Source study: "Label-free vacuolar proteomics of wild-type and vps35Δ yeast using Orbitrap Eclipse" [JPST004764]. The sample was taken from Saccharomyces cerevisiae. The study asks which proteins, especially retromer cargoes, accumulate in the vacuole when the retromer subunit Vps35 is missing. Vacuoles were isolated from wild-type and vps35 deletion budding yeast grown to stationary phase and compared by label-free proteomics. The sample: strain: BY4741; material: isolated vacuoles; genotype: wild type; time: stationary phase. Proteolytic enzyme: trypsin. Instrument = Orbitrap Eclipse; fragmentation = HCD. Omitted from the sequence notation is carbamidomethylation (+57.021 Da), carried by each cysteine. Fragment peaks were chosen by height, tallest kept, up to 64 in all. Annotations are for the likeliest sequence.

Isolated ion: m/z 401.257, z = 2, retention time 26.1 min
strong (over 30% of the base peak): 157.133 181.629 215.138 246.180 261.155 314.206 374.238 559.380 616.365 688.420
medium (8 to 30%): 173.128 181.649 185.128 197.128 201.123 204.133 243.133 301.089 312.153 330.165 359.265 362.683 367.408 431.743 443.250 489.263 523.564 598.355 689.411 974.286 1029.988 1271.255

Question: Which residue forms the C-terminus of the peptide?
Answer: Lysine, written K.

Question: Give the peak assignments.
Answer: 246.180 y2 +VK, 359.265 y3 +L, 559.380 y5 +SI, 688.420 y6 +E, 243.133 b2 +LE, 330.165 b3 +S, 443.250 b4 +I, 312.153 b3-18, 215.138 a2, 314.206 int(SIL)

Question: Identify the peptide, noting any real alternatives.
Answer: LESILVK (prob. 90%)

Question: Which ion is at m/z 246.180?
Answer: For m/z 246.180, the assignment is y2: the last 2 residues (VK), charge 1+.

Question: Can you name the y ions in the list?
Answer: y2, y3, y5 and y6.

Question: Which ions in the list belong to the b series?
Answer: b2, b3 and b4.

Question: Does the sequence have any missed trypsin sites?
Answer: No, none.